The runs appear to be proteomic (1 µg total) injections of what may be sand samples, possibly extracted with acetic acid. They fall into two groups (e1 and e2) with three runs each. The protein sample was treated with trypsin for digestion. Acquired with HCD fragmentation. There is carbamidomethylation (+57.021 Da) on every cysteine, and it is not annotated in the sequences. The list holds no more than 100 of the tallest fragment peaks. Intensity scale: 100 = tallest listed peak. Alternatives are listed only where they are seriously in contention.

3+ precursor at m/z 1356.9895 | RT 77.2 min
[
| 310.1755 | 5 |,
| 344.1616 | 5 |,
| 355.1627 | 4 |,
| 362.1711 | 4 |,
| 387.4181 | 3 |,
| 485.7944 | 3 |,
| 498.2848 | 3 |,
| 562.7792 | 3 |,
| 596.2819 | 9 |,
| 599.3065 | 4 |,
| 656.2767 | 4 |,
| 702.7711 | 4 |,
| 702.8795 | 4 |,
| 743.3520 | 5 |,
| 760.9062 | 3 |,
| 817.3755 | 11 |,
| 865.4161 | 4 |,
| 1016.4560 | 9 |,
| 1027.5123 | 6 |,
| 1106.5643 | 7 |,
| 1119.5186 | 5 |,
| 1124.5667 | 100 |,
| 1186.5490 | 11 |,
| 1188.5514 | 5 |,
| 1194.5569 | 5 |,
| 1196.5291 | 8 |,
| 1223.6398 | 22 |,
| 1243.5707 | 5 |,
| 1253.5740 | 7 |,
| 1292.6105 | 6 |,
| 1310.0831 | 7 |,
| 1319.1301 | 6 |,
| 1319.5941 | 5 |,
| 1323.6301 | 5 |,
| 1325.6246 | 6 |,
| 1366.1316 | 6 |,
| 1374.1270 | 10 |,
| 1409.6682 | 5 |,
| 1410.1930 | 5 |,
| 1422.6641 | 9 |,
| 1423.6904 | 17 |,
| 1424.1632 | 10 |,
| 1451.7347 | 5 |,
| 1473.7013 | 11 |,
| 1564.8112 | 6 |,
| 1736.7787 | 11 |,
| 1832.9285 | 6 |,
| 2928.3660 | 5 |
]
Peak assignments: y2 = 310.1755 | y5 = 599.3065 | y7 = 817.3755 | y9 = 1027.5123 | y10 = 1124.5667 | y10²⁺ = 562.7792 | y11 = 1223.6398 | y14 = 1564.8112 | b3 = 362.1711 | b5 = 596.2819 | b6 = 743.3520 | b9 = 1016.4560 | b11 = 1186.5490 | b12 = 1323.6301 | b13 = 1422.6641 | b16 = 1736.7787 | b21²⁺ = 1196.5291 | b23²⁺ = 1310.0831 | b24²⁺ = 1374.1270 | b25²⁺ = 1423.6904 | y10-H2O = 1106.5643 | b3-H2O = 344.1616 | b26-NH3 = 2928.3660 | internal-QEP = 355.1627
Top hit: [Acetyl]-ATFPHFGTDAVHVGQEPEQWDINQVVPPISMSTTYK
Est. probability: 99%
Next best: none close
Chemical formula: C184H270N46O57S | Calculated mass: 4067.9364 Da | Matched intensity: 69% | Cleavages seen: 18 of 35 | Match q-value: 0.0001 | Observed mass: 4067.947 Da | Order taken from the database: A1-F3, P4-H5, G7-D9, A10-V11, G14-E16, P17-D21, P28-I29, S30-M31, S32-T34, Y35-K36